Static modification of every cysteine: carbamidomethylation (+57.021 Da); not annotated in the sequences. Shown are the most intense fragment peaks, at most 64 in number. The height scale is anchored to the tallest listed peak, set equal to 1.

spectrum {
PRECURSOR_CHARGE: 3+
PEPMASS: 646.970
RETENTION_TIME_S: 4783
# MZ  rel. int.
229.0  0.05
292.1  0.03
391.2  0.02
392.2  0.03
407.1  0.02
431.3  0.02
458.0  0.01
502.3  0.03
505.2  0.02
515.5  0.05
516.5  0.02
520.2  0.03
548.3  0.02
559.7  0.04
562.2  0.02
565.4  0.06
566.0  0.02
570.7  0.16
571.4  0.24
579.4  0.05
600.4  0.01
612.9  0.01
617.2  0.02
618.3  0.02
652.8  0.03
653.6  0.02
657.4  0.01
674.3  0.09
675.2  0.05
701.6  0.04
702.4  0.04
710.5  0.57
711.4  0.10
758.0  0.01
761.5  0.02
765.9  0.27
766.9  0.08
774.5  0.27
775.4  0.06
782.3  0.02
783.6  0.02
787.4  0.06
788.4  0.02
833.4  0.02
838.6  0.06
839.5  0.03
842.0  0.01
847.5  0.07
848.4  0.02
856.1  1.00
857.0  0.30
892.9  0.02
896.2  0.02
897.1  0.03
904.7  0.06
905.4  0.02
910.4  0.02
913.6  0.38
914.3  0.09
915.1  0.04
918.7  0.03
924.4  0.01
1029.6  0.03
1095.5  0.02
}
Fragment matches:
y3 +FHK: 431.3
y5 +NE: 674.3
y6 +I: 787.4
y8 +NQ: 1029.6
y8 2+: 515.5
y9 2+ +Q: 579.4
y10 2+ +F: 652.8
y11 2+ +D: 710.5
y12 2+ +Q: 774.5
y13 2+ +Y: 856.1
y14 2+ +D: 913.6
b2 +LD: 229.0
b3 +Y: 392.2
b4 +Q: 520.2
b7 +DFQ: 910.4
b5-H2O: 617.2
y5 iso1: 675.2
y6 iso1: 788.4
Rank 1: LDYQDFQNQINEFHK (confident)
Modified residues: none
Elemental formula: C87H123N23O28
Calculated monoisotopic mass: 1937.8908 Da
Bond coverage: 10 of 14
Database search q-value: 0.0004
Source protein: Glucose-6-phosphate isomerase (pgi, Q600A8)
Observed mass: 1937.888 Da
Stretches of unproven order: N8-Q9, N11-E12, F13-K15

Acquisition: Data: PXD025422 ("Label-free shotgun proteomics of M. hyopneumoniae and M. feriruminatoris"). The study covers Mesomycoplasma hyopneumoniae 232 and Mycoplasma feriruminatoris. Whole-proteome label-free shotgun comparison of a slow-growing mycoplasma (M. hyopneumoniae) and a fast-growing one (M. feriruminatoris) to study proteome features linked to growth rate. Cells of each species were grown in their own medium, lysed with urea or SDS buffer, with two biological replicates per condition and species. Sample details: strain: 232; material: cells; medium: Hayflick medium without glucose with 0.5% sodium pyruvate; time: 48 h growth. Peptides were produced with trypsin as the protease. Spectra were recorded on LTQ Orbitrap Velos using CID fragmentation. Expect fragment mass errors of up to 0.5 m/z.